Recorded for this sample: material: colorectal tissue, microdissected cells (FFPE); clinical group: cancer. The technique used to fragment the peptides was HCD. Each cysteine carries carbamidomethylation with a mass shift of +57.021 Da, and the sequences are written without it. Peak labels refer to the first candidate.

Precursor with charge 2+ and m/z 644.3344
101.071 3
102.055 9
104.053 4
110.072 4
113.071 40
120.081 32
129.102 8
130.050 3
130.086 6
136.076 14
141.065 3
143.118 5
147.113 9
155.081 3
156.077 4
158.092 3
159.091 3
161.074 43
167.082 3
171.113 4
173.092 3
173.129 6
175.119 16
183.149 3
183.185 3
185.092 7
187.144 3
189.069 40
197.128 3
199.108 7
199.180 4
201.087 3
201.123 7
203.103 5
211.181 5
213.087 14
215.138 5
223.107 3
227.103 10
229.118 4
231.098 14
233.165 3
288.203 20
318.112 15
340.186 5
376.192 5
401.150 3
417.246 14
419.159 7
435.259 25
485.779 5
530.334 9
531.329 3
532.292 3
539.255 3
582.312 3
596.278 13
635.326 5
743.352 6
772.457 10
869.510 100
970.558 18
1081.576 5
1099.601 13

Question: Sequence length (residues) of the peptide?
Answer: The peptide is 11 residues long.

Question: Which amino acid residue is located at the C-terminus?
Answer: The residue is arginine (R).

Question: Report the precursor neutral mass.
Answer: It comes to 1286.654 Da, via (m/z − 1.00728) × 2.

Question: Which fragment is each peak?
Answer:
m/z 175.12: y1 +R
m/z 288.20: y2 +L
m/z 417.25: y3 +E
m/z 530.33: y4 +I
m/z 772.46: y6 +EL
m/z 869.51: y7 +P
m/z 435.26: y7²⁺
m/z 970.56: y8 +T
m/z 485.78: y8²⁺
m/z 1099.60: y9 +E
m/z 189.07: b2 +GM
m/z 318.11: b3 +E
m/z 419.16: b4 +T
m/z 158.09: y1-NH3
m/z 401.15: b4-H2O
m/z 161.07: a2
m/z 635.33: precursor-H2O²⁺
m/z 171.11: TP-CO internal
m/z 199.11: TP internal
m/z 203.10: ET-CO internal
m/z 213.09: ET-H2O internal
m/z 227.10: PE internal
m/z 231.10: ET internal
m/z 340.19: PEL internal
m/z 582.31: PELIE internal
m/z 102.06: immonium E
m/z 104.05: immonium M

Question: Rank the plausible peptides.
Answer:
  GMETPELIELR, confident, 99%

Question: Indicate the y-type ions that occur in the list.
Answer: y1, y2, y3, y4, y6, y7, y8 and y9.